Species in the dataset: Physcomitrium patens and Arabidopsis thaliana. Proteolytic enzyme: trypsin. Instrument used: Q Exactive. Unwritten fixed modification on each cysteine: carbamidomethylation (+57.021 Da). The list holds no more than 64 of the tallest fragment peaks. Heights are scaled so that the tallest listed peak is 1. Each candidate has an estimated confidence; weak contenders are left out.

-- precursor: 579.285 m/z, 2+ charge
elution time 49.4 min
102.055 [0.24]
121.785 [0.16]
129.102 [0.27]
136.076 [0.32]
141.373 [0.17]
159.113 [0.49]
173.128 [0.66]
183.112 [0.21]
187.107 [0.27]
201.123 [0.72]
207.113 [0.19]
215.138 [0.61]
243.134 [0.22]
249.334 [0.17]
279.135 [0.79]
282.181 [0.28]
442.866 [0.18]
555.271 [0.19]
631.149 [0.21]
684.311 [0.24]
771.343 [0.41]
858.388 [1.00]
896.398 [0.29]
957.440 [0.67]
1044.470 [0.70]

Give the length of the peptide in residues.
The peptide is 11 residues long.

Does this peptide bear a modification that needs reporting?
No, there is none to report.

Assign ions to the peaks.
imm. E 102.055, y1-18 129.102, internal SV-28 159.113, a2 173.128, b2-18 183.112, internal SV 187.107, b2 201.123, b3-18 282.181, y5 555.271, y6 684.311, y7 771.343, y9 957.440, y10 1044.470

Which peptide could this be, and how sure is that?
ISVSSESSFSK
How sure: 99%

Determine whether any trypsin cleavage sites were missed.
No missed sites.